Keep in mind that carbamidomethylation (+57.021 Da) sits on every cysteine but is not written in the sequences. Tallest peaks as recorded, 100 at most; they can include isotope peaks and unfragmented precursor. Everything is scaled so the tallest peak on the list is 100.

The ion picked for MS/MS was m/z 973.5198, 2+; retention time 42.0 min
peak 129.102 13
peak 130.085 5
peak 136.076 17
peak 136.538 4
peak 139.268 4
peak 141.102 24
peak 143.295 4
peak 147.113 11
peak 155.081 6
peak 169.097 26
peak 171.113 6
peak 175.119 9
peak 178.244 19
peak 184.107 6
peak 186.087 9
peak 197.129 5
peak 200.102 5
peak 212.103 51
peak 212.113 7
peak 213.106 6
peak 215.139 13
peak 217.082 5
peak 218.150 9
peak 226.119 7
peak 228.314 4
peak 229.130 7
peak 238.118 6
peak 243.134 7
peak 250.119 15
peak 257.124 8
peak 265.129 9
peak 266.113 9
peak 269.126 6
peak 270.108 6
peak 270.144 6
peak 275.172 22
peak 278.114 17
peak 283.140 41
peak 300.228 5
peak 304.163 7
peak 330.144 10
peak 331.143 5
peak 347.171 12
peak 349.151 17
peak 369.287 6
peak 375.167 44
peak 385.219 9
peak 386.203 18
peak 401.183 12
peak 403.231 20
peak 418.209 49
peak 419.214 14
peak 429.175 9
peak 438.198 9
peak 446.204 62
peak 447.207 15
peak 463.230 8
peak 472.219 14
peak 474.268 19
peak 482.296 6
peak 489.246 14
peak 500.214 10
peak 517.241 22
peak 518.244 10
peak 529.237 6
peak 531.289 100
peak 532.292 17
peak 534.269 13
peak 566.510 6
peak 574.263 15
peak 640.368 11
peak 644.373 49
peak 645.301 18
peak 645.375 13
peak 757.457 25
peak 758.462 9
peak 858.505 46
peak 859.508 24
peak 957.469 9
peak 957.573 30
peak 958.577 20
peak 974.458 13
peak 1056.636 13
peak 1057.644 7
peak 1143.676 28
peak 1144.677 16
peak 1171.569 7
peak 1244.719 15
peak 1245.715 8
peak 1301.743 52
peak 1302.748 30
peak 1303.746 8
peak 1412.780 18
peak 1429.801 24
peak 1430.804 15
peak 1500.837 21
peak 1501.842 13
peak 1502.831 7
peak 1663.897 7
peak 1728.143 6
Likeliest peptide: APNYAQGTSVVTLIGAQGAK
Posterior probability: 99%
PTMs: none
Calculated monoisotopic mass: 1945.0269 Da
Observed mass: 1945.025 Da
Residues whose order the peaks leave open: A1-P2
Fragment annotation: y1-H2O at 129.102 | y1-NH3 at 130.085 | Y immonium at 136.076 | a2 at 141.102 | y1 at 147.113 | b2 at 169.097 | int IG at 171.113 | int PN-CO at 184.107 | int QG at 186.087 | int TL-H2O at 197.129 | int AQ at 200.102 | int PN at 212.103 | int PN isotope at 213.106 | int TL at 215.139 | y2 at 218.150 | int NY-CO at 250.119 | int AQG at 257.124 | b3-H2O at 265.129 | b3-NH3 at 266.113 | y3 at 275.172 | int NY at 278.114 | b3 at 283.140 | int NYA at 349.151 | int PNY at 375.167 | y4-H2O at 385.219 | y4-NH3 at 386.203 | y4 at 403.231 | a4 at 418.209 | a4 isotope at 419.214 | b4-NH3 at 429.175 | b4 at 446.204 | b4 isotope at 447.207 | y5 at 474.268 | a5 at 489.246 | b5-NH3 at 500.214 | b5 at 517.241 | b5 isotope at 518.244 | y6 at 531.289 | y6 isotope at 532.292 | int PNYAQ at 574.263 | y7 at 644.373 | b6 at 645.301 | y7 isotope at 645.375 | y8 at 757.457 | y8 isotope at 758.462 | y9 at 858.505 | y9 isotope at 859.508 | y10 at 957.573 | y10 isotope at 958.577 | y11 at 1056.636 | y11 isotope at 1057.644 | y12 at 1143.676 | y12 isotope at 1144.677 | b12-H2O at 1171.569 | y13 at 1244.719 | y13 isotope at 1245.715 | y14 at 1301.743 | y14 isotope at 1302.748 | y14 2nd isotope at 1303.746 | y15-NH3 at 1412.780 | y15 at 1429.801 | y15 isotope at 1430.804 | y16 at 1500.837 | y16 isotope at 1501.842 | y17 at 1663.897

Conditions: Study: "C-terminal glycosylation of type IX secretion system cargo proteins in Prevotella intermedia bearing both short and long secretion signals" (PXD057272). The sample material stems from Prevotella intermedia ATCC 25611 = DSM 20706. Experimental condition: strain: ATCC 25611; medium: brain-heart infusion and tryptic soy broth with hemin, vitamin K and cysteine; time: 24 h growth. Cleaved with trypsin. Instrument for these spectra: Orbitrap Fusion Lumos.